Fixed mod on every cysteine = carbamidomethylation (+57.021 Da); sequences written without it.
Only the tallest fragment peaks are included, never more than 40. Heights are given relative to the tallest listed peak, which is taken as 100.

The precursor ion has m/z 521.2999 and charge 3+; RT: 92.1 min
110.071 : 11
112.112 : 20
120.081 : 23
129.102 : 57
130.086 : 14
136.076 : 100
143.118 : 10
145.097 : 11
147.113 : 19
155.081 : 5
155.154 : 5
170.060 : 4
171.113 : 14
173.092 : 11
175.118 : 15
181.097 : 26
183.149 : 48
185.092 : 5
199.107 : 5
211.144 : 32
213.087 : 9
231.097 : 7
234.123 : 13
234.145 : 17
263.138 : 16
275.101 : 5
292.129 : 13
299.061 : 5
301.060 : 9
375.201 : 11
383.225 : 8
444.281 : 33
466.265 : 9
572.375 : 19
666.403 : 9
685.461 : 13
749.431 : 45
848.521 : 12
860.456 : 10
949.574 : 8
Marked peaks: y1 +K = 147.113 | y2 +S = 234.145 | y4 +PI = 444.281 | y5 +K = 572.375 | y6 +I = 685.461 | y7 +Y = 848.521 | y8 +T = 949.574 | b2 +[Delta:H(2)C(2)]-LA = 211.144 | b4 +TA = 383.225 | y1-H2O = 129.102 | y1-NH3 = 130.086 | b5-H2O = 466.265 | a1 = 112.112 | a2 = 183.149 | int. AT-CO = 145.097 | int. AT-H2O = 155.081 | int. AT = 173.092 | int. TE-H2O = 213.087 | int. TE = 231.097 | imm(Y) = 136.076
Candidates:
1. [Delta:H(2)C(2)]-LATATETYIKPISK, 0.85
2. something unlisted, 0.15
Modifications: an acetaldehyde adduct on the N-terminus
Calculated mass: 1560.8763 Da
Precursor error: +1.0 ppm
Intensity explained: 64%
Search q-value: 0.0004
Protein match: Unconventional myosin-Va (Myo5a, Q99104)
Protein's organism: Mus musculus

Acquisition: The sample analysed here came from Mus musculus. Recorded for this sample: material: whole brain lysate immunoprecipitate; treatment: control IgG IP; extract: gel plug in-gel tryptic digest. The digesting enzyme was trypsin. Data were collected on Q Exactive Plus.